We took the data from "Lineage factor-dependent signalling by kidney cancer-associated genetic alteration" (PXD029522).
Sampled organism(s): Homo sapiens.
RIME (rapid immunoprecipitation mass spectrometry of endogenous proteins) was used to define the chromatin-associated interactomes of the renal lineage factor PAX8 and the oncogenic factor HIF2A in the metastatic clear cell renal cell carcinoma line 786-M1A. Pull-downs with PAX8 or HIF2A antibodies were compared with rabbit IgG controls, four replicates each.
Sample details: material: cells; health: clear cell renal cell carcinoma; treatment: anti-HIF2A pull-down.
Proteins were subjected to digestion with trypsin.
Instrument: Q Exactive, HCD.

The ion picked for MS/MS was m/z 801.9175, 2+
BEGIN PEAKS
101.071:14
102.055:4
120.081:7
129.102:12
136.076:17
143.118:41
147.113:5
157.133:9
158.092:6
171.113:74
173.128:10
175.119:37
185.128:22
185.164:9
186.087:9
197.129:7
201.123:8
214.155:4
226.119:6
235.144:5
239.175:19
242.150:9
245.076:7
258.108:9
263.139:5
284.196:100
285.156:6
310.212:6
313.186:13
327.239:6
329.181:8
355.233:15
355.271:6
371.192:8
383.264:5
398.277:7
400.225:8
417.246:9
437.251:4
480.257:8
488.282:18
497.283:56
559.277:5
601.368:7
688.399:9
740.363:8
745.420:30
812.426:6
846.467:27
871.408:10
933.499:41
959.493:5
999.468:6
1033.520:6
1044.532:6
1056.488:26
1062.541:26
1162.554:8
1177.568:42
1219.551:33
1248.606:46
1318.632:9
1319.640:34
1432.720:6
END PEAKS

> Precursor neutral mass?
Result 1601.820 Da; calc: (m/z − 1.00728) × 2.

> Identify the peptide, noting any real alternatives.
- GILAADESTGSIAK[Glutaryl]R - 0.90

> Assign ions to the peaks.
175.12 y1, 417.25 y2, 488.28 y3, 601.37 y4, 688.40 y5, 745.42 y6, 846.47 y7, 933.50 y8, 1062.54 y9, 1177.57 y10, 1248.61 y11, 1319.64 y12, 1432.72 y13, 171.11 b2, 284.20 b3, 355.23 b4, 158.09 y1-17, 1044.53 y9-18, 143.12 a2, 327.24 a4, 157.13 int. LA-28, 173.13 int. SI-28, 185.13 int. LA, 201.12 int. SI, 245.08 int. DE, 258.11 int. AAD, 329.18 int. GSIA, 371.19 int. LAAD, 102.06 imm E

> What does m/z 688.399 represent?
The identity of the m/z 688.399 peak is y5: the last 5 residues (SIAKR), charge 1+.

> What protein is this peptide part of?
Fructose-bisphosphate aldolase A (ALDOA, P04075), residues 29 to 43.